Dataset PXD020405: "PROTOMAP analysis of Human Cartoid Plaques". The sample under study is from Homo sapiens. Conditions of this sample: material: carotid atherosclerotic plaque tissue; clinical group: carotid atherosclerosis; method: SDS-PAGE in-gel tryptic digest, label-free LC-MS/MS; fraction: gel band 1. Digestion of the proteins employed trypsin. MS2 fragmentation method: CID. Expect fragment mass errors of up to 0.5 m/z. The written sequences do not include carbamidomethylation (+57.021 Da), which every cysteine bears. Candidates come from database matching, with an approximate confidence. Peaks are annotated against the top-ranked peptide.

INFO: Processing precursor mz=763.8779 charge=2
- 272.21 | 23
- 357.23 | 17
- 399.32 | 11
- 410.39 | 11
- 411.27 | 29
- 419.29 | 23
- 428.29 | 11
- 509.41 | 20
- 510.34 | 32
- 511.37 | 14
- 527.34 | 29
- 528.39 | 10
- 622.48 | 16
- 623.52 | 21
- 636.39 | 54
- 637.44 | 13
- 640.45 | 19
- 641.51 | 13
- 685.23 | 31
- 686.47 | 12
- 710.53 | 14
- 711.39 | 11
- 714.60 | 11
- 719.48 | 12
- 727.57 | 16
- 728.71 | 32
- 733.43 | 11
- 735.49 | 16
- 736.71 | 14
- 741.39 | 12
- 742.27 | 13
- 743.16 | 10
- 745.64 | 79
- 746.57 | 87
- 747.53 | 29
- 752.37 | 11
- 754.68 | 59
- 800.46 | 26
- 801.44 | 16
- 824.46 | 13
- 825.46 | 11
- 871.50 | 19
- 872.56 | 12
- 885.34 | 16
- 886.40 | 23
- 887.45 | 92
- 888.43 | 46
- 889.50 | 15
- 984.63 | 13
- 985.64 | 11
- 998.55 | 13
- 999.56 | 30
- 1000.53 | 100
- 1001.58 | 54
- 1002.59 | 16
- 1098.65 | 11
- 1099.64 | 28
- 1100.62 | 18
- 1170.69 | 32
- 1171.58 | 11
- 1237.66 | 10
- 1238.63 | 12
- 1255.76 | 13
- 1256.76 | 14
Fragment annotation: -
Sequence: no confident match
Neutral mass: 1525.741 Da